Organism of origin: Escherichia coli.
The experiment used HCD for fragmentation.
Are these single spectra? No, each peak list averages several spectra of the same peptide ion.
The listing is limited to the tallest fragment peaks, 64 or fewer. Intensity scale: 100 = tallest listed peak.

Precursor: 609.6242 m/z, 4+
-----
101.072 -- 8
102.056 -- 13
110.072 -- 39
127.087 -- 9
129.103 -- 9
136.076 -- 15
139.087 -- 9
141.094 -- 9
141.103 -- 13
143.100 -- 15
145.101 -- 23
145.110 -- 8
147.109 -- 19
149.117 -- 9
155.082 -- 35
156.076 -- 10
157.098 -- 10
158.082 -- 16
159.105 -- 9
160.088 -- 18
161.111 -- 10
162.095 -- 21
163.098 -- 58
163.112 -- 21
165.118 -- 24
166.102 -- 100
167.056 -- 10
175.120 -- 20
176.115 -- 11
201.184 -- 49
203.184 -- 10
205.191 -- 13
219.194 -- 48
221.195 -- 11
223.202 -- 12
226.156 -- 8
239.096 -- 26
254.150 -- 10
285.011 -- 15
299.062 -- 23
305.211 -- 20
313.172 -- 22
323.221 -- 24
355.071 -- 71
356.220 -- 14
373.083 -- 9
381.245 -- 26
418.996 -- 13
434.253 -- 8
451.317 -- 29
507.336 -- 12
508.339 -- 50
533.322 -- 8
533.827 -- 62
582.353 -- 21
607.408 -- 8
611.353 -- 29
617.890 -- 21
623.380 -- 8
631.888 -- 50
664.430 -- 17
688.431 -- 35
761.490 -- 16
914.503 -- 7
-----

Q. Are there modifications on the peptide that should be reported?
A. Yes, modified as follows: an iTRAQ 8-plex tag on the N-terminus, an iTRAQ 8-plex tag on K2 and an iTRAQ 8-plex tag on K15.

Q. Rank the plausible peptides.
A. (itraq8)-TK(itraq8)NNPVLIGEPGVGK(itraq8) (99%)

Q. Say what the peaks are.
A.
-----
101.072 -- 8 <unassigned>
102.056 -- 13 <imm E>
110.072 -- 39 <unassigned>
127.087 -- 9 <unassigned>
129.103 -- 9 <unassigned>
136.076 -- 15 <unassigned>
139.087 -- 9 <unassigned>
141.094 -- 9 <unassigned>
141.103 -- 13 <unassigned>
143.100 -- 15 <unassigned>
145.101 -- 23 <unassigned>
145.110 -- 8 <unassigned>
147.109 -- 19 <unassigned>
149.117 -- 9 <unassigned>
155.082 -- 35 <unassigned>
156.076 -- 10 <unassigned>
157.098 -- 10 <unassigned>
158.082 -- 16 <unassigned>
159.105 -- 9 <unassigned>
160.088 -- 18 <unassigned>
161.111 -- 10 <unassigned>
162.095 -- 21 <unassigned>
163.098 -- 58 <unassigned>
163.112 -- 21 <unassigned>
165.118 -- 24 <unassigned>
166.102 -- 100 <unassigned>
167.056 -- 10 <unassigned>
175.120 -- 20 <unassigned>
176.115 -- 11 <unassigned>
201.184 -- 49 <unassigned>
203.184 -- 10 <unassigned>
205.191 -- 13 <unassigned>
219.194 -- 48 <unassigned>
221.195 -- 11 <unassigned>
223.202 -- 12 <unassigned>
226.156 -- 8 <unassigned>
239.096 -- 26 <unassigned>
254.150 -- 10 <internal-PGV>
285.011 -- 15 <unassigned>
299.062 -- 23 <unassigned>
305.211 -- 20 <intact tag>
313.172 -- 22 <unassigned>
323.221 -- 24 <unassigned>
355.071 -- 71 <unassigned>
356.220 -- 14 <unassigned>
373.083 -- 9 <unassigned>
381.245 -- 26 <y5²⁺>
418.996 -- 13 <unassigned>
434.253 -- 8 <unassigned>
451.317 -- 29 <y1>
507.336 -- 12 <unassigned>
508.339 -- 50 <y2>
533.322 -- 8 <unassigned>
533.827 -- 62 <b4²⁺>
582.353 -- 21 <b5²⁺>
607.408 -- 8 <y3>
611.353 -- 29 <unassigned>
617.890 -- 21 <unassigned>
623.380 -- 8 <b6-NH3²⁺>
631.888 -- 50 <b6²⁺>
664.430 -- 17 <y4>
688.431 -- 35 <b7²⁺>
761.490 -- 16 <unassigned>
914.503 -- 7 <unassigned>
-----

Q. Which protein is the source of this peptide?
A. Chaperone protein ClpB (clpB, P63284), residues 198 to 212.

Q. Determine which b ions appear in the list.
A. b4, b5, b6 and b7.

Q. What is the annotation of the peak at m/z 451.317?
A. Ion: y1. m/z: 451.317. Corresponds to the last residue (K), charge 1+.

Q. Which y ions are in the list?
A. y1, y2, y3, y4 and y5.